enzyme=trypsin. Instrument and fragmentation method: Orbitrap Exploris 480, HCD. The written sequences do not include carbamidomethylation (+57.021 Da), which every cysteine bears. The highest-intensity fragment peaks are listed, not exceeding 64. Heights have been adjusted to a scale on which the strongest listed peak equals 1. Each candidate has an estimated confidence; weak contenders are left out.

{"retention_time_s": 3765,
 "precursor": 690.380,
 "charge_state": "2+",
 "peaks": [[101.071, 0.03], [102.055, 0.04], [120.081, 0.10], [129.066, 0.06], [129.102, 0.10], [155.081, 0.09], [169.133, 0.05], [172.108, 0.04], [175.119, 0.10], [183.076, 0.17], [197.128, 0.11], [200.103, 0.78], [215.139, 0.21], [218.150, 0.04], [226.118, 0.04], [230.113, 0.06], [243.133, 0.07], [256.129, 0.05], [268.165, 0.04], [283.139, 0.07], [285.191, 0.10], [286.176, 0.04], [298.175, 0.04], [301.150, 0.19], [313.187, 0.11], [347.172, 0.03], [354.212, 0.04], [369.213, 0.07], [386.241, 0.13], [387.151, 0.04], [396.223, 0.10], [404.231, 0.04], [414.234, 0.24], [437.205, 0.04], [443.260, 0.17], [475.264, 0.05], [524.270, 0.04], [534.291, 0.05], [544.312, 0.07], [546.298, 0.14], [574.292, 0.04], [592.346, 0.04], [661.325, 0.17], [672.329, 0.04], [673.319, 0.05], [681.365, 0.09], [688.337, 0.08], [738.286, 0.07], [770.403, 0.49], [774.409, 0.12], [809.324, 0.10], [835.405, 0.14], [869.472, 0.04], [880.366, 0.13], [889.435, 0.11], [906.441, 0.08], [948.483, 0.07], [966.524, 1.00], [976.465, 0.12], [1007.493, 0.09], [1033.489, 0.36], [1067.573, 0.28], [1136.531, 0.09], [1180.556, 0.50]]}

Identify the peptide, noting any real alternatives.
GAALTPVPETPQKA
Reliability: high

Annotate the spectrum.
101.071 a2
102.055 Imm-E
129.066 b2
169.133 PV-CO internal
172.108 a3
197.128 PV internal
200.103 b3
215.139 LT internal
218.150 y2
226.118 PQ internal
268.165 ALT-H2O internal
285.191 a4
286.176 ALT internal
298.175 TPV internal
313.187 b4
354.212 PQK internal
386.241 a5
396.223 b5-H2O
414.234 b5
443.260 y4
524.270 PVPET internal
534.291 y10^2
544.312 y5
592.346 b7-H2O
770.403 y7
869.472 y8
966.524 y9
1067.573 y10
Looks chimeric with: EIETAFNAQAER (2+, m/z 689.83): y1 175.119, b2 243.133, y5 574.292, y6 688.337, y7 835.405, y8 906.441, y9 1007.493, y10 1136.531